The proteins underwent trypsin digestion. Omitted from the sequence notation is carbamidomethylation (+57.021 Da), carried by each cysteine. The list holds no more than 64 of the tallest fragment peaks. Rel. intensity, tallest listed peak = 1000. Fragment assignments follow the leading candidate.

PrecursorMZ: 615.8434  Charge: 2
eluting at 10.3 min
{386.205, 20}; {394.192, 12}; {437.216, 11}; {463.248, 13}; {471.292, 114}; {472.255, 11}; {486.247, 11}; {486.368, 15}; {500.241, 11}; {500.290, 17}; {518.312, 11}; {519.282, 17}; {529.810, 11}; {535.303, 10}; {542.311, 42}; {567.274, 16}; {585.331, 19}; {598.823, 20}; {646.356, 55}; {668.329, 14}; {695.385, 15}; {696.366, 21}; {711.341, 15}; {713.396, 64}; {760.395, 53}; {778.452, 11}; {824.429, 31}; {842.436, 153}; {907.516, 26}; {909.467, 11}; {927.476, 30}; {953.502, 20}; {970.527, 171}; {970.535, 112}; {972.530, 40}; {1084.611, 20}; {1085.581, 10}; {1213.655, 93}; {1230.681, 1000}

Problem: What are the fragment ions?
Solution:
| m/z | ion |
|---|---|
| 471.292 | y4 |
| 585.331 | y5 +N |
| 713.396 | y6 +Q |
| 842.436 | y7 +E |
| 970.535 | y8 +K |
| 542.311 | y9^2+ +L |
| 646.356 | b5 |
| 760.395 | b6 +N |
| 486.247 | b8^2+ +PN |
| 696.366 | y6-17 |
| 824.429 | y7-18 |
| 500.290 | b4-18 |
| 953.502 | b8-18 |
| 1230.681 | precursor |
| 386.205 | internal KEQ |

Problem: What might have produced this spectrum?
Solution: {"FLKEQNPNIK": "99%"}

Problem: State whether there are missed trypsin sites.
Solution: Yes: after K3 (1 in all).

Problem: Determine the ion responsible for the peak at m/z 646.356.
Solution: m/z 646.356 is assigned as b5, that is, the first 5 residues (FLKEQ), charge 1+.

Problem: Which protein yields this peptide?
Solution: Cysteine synthase (LOC104219371, A0A1U7W303, Nicotiana sylvestris), residues 257 to 266; number of other genes with the same peptide: 2.